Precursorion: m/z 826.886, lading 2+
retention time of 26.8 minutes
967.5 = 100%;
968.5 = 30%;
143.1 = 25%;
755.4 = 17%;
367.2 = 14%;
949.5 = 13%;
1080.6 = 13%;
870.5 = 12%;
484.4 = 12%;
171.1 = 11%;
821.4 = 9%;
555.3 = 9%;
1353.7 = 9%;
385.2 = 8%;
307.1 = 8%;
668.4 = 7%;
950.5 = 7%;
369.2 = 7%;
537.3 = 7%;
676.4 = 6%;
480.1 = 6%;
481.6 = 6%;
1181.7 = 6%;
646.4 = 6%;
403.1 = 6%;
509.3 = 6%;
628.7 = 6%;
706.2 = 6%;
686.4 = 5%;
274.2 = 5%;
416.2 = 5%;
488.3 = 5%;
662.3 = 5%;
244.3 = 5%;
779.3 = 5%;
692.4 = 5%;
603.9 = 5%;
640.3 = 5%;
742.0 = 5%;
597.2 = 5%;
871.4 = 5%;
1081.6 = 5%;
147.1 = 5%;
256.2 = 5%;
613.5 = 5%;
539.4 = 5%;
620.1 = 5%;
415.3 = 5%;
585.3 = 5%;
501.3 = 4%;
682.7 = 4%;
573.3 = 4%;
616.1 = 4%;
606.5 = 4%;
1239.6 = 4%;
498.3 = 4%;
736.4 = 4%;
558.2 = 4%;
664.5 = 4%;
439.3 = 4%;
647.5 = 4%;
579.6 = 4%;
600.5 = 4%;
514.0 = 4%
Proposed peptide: GIEDGTLPN(deam)GTSAYEK [99%]
Bonds covered: 11 of 15
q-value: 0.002
From protein: Pyruvate:ferredoxin oxidoreductase (Ccel_1164, B8I021)
Position in protein: 659-674
Marked peaks: 143.1 [a2], 147.1 [y1], 171.1 [b2], 415.3 [b4], 439.3 [y3], 484.4 [y9²⁺], 555.3 [b6-H2O], 573.3 [b6], 597.2 [y5], 668.4 [b7-H2O], 686.4 [b7], 742.0 [y14²⁺], 755.4 [y7], 870.5 [y8], 871.4 [y8 M+1], 949.5 [y9-H2O], 967.5 [y9], 968.5 [y9 M+1], 1080.6 [y10], 1081.6 [y10 M+1], 1181.7 [y11], 1353.7 [y13]

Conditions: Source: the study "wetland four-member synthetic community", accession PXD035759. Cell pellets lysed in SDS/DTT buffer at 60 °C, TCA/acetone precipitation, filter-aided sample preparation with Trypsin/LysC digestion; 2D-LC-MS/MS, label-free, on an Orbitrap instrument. Sample details: organism: Ruminiclostridium cellulolyticum + Desulfovibrio vulgaris + Methanospirillum hungatei + Methanosaeta concilii; strain: H10 + Hildenborough + JF-1 + GP6; material: cells (quad-culture cell pellet); medium: modified VM medium with 10 g/L cellulose. The proteins underwent trypsin digestion. Spectra were acquired by HCD fragmentation; the instrument was LTQ Orbitrap Elite. Low-resolution MS/MS; allow 0.5 m/z on fragment masses.